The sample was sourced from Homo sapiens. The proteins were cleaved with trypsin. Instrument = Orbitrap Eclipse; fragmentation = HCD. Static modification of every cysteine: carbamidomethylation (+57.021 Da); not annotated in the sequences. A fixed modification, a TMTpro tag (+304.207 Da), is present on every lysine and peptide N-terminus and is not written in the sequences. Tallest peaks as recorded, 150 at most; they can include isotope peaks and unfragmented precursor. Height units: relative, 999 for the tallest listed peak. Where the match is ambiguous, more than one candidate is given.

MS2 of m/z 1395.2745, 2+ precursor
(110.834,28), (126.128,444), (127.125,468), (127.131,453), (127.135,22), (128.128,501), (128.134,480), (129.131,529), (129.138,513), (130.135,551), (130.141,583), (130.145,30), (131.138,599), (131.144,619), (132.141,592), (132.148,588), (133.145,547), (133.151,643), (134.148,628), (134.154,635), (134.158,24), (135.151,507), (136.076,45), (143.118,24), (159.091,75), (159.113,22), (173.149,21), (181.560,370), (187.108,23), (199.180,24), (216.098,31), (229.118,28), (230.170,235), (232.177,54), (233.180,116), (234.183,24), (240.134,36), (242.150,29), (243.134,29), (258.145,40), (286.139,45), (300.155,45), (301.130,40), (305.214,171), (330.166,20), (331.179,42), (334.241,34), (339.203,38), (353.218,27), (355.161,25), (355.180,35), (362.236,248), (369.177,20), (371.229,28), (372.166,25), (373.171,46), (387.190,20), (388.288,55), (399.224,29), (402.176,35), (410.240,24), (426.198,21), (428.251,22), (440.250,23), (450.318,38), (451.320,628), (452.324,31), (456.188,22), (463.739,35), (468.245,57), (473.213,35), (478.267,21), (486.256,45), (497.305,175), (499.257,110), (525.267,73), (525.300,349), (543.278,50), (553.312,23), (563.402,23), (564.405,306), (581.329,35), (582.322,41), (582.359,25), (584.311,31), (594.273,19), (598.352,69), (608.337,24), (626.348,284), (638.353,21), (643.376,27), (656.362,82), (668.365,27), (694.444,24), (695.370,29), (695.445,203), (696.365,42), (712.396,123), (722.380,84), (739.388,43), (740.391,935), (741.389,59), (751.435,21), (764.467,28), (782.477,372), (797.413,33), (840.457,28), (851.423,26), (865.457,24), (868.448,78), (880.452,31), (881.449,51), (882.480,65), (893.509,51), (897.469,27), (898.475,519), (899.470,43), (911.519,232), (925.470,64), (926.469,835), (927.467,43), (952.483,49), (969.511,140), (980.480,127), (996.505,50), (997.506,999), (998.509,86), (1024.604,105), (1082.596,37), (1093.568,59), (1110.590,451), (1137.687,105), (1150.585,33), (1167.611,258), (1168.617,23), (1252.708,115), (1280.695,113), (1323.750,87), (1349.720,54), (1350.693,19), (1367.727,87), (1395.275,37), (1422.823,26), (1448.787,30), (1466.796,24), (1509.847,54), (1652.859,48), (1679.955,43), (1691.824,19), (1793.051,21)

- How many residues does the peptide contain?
  Number of residues: 20.

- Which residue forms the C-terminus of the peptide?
  K (lysine).

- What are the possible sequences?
  GYTNWAIGLSVADLIESMLK
Confidence in the match: 0.99

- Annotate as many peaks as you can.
  126.128 = reporter; 127.125 = reporter; 127.131 = reporter; 127.135 = reporter; 128.128 = reporter; 128.134 = reporter; 129.131 = reporter; 129.138 = reporter; 130.135 = reporter; 130.141 = reporter; 130.145 = reporter; 131.138 = reporter; 131.144 = reporter; 132.141 = reporter; 132.148 = reporter; 133.145 = reporter; 133.151 = reporter; 134.148 = reporter; 134.154 = reporter; 134.158 = reporter; 135.151 = reporter; 136.076 = immonium Y; 159.091 = immonium W; 159.113 = int SV-CO; 187.108 = int SV; 216.098 = int TN; 229.118 = int DL; 240.134 = int GLS-H2O; 242.150 = int AIG; 243.134 = int IE; 258.145 = int GLS; 286.139 = int VAD; 300.155 = int ADL; 301.130 = int NW; 305.214 = tag ion; 330.166 = int IES; 334.241 = a1; 362.236 = b1; 371.229 = int IGLS; 372.166 = int NWA; 373.171 = int SVAD; 399.224 = int VADL; 402.176 = int TNW; 451.320 = y1; 452.324 = y1 isotope; 473.213 = int TNWA; 497.305 = a2; 525.300 = b2; 564.405 = y2; 598.352 = a3; 608.337 = b3-H2O; 626.348 = b3; 695.445 = y3; 712.396 = a4; 722.380 = b4-H2O; 740.391 = b4; 741.389 = b4 isotope; 764.467 = y4-H2O; 782.477 = y4; 893.509 = y5-H2O; 898.475 = a5; 899.470 = a5 isotope; 911.519 = y5; 926.469 = b5; 927.467 = b5 isotope; 969.511 = a6; 980.480 = b6-NH3; 997.506 = b6; 998.509 = b6 isotope; 1024.604 = y6; 1082.596 = y17^2+; 1093.568 = b7-NH3; 1110.590 = b7; 1137.687 = y7; 1150.585 = b8-NH3; 1167.611 = b8; 1168.617 = b8 isotope; 1252.708 = y8; 1280.695 = b9; 1323.750 = y9; 1349.720 = b10-H2O; 1350.693 = b10-NH3; 1367.727 = b10; 1395.275 = precursor^2+; 1422.823 = y10; 1448.787 = b11-H2O; 1466.796 = b11; 1509.847 = y11; 1652.859 = b13; 1679.955 = y13; 1793.051 = y14

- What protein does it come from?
  L-lactate dehydrogenase B chain (LDHB, P07195), residues 247 to 266.

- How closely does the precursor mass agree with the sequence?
  +0.5 ppm, based on a calculated m/z of 1395.2738.

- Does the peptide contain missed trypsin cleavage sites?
  There are none.